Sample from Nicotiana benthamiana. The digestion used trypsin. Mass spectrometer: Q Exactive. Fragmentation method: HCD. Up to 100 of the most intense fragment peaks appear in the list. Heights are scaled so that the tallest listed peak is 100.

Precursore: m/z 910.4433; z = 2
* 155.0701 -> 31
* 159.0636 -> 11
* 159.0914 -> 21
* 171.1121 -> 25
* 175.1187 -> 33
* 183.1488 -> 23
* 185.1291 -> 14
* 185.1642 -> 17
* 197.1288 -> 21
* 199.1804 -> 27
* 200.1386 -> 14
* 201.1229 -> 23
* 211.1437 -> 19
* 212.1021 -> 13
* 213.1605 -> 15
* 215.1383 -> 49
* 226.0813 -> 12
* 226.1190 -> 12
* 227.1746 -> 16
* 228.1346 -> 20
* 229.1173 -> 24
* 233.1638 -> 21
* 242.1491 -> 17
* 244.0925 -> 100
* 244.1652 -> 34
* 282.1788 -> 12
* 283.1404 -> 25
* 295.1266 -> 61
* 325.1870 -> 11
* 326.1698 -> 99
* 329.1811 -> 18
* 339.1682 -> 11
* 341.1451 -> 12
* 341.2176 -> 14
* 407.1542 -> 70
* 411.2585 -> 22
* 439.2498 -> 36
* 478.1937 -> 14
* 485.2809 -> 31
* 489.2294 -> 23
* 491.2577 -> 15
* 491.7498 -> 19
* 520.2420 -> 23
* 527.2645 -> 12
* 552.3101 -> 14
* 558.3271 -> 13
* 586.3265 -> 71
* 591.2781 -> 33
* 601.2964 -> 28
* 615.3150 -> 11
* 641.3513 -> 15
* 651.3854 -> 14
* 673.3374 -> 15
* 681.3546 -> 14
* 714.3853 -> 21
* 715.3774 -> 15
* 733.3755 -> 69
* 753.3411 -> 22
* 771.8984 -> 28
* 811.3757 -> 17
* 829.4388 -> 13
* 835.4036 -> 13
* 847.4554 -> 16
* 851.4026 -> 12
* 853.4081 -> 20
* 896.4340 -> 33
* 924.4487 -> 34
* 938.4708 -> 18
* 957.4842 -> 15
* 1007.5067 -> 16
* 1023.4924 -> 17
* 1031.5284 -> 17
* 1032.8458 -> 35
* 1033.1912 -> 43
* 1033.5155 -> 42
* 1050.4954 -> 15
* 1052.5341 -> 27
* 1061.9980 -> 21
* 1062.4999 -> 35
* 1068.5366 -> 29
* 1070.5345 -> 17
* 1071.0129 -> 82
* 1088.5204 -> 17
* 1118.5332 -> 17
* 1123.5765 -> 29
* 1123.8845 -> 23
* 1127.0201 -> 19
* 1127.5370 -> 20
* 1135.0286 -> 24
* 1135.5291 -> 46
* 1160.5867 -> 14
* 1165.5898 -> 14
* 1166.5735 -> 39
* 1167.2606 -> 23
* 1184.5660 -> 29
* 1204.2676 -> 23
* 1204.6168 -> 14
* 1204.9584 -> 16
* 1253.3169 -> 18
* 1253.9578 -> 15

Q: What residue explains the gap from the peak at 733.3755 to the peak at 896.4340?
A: That is a gap of 163.0585, so it matches tyrosine (Y) (residue mass 163.0633).

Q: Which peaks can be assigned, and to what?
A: 244.0925 is b2, 326.1698 is internal-PLD, 586.3265 is internal-PLDLF, 407.1542 is b3, 733.3755 is y6, 295.1266 is y2, 1166.5735 is b10-H2O, 924.4487 is b8, 591.2781 is b5, 896.4340 is y7, 1184.5660 is b10, 520.2420 is b4, 853.4081 is b7, 715.3774 is y6-H2O, 835.4036 is b7-H2O, 226.0813 is b2-H2O

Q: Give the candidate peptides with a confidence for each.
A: DQYIAYVAYPLDLFE (confidence 0.99)